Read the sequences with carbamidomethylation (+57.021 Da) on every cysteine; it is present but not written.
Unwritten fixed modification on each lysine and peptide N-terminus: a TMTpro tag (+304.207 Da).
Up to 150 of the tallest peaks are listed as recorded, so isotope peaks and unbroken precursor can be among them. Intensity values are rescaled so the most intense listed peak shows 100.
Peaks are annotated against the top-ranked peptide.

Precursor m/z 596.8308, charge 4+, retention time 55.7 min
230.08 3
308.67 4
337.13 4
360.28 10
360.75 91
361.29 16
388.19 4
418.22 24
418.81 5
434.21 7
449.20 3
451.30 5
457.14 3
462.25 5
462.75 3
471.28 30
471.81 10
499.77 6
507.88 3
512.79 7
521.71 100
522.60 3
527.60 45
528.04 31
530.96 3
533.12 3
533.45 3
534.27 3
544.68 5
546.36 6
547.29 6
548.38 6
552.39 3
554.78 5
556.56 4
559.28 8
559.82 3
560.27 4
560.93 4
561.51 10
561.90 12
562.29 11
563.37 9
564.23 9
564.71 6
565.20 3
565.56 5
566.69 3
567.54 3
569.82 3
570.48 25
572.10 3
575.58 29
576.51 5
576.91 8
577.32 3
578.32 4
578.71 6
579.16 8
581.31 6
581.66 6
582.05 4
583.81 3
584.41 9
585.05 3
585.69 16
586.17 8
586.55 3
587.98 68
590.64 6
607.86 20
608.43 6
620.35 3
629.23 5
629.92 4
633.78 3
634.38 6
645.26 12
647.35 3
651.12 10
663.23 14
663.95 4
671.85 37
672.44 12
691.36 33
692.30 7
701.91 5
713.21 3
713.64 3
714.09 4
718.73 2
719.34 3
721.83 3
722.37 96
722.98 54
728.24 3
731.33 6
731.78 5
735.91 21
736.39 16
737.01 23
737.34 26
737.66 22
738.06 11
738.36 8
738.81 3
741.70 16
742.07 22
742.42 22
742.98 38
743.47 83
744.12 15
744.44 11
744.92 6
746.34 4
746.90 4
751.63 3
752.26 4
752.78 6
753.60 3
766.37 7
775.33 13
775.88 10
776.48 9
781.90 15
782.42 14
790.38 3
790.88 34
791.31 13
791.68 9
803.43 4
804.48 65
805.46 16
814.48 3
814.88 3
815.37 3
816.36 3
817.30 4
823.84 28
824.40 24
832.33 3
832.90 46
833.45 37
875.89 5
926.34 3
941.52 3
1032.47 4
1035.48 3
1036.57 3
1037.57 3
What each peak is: 521.71 is b7(2+); 722.37 is y9(2+); 360.75 is y3(2+); 804.48 is b5; 832.90 is b12(2+); 527.60 is y10(3+); 671.85 is y8(2+); 790.88 is y10(2+); 691.36 is b4; 471.28 is b6(2+); 737.66 is b14(3+); 607.86 is y7(2+); 805.46 is b5 M+1; 585.69 is b8(2+); 775.33 is b11(2+); 434.21 is b1; 692.30 is b4 M+1; 634.38 is b3; 941.52 is b6
Candidate peptides:
- EVTGIHTQSYEDLKR, probability 0.99
PTMs: only the fixed ones; Formula: C92[13C]14H172N24[15N]4O33; Monoisotopic mass: 2383.2993 Da; Mass error: -2.2 ppm; Share of listed intensity explained: 36%; Cleavages seen: 10 of 14; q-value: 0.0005; Source protein: Ferritin-like domain-containing protein (KY5_6707c, A0A291QJV9); Residues: 280-294; Neutral mass: 2383.294 Da; Order taken from the database: V2-T3, S9-E11, L13-K14

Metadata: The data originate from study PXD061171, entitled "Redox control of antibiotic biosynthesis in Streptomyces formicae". Derived from Streptomyces formicae. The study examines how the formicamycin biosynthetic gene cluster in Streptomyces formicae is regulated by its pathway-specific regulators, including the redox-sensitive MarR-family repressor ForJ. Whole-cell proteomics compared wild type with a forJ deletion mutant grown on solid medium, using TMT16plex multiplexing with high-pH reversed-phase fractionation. The sample: material: whole-cell biomass; medium: SFM agar; time: 5 days growth. Enzymatic digestion was performed using trypsin. Fragmentation was carried out by CID, with Orbitrap Eclipse as the instrument. Fragment m/z values are accurate only to about 0.5.